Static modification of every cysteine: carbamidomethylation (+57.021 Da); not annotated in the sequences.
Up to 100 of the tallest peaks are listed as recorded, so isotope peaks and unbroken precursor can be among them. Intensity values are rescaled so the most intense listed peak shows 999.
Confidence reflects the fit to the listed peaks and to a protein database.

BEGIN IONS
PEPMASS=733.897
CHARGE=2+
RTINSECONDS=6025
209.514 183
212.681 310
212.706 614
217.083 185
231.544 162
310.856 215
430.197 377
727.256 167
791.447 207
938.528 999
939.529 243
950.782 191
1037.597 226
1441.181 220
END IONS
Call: TDVNVFTTILTSR (90%)
Mods: none
Share of listed intensity explained: 52%
Backbone bonds with an ion: 4 of 12
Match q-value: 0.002
Protein match: Annexin A1 (Anxa1, P10107)
Taxon: Mus musculus
Cleavage: one end was not made by the enzyme
Fragment annotation: 217.083 [b2] | 430.197 [b4] | 791.447 [y7] | 938.528 [y8] | 939.529 [y8 isotope] | 1037.597 [y9]

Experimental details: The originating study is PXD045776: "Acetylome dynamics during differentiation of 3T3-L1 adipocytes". The sample under study is from Mus musculus. The protease here was trypsin. MS instrument: Q Exactive HF.